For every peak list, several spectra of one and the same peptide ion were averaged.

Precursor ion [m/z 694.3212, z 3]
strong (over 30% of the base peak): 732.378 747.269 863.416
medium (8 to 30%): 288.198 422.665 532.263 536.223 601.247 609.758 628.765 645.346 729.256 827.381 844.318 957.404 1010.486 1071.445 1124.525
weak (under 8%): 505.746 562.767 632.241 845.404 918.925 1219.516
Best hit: DEGKDSDPLNFMSLEDLR
Estimated confidence: 0.99
Modified residues: none
Elemental formula: C87H137N23O34S
Backbone bonds with an ion: 11 of 17
Order taken from the database: D1-E2, G3-S6, E15-D16, L17-R18
Fragment assignments:
y_2+: 288.198
y_4+: 532.263
y_5+: 645.346
y_6+: 732.378
y_7+: 863.416
y_8+: 1010.486
y_8++: 505.746
y_9+: 1124.525
y_9++: 562.767
y_16++: 918.925
b_6+: 632.241
b_7+: 747.269
b_8+: 844.318
b_8++: 422.665
b_9+: 957.404
b_10+: 1071.445
b_10++: 536.223
b_11++: 609.758
y_7-H2O+: 845.404
b_7-H2O+: 729.256
b_11-NH3++: 601.247

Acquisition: The analysed material came from Zea mays. Acquired with CID fragmentation.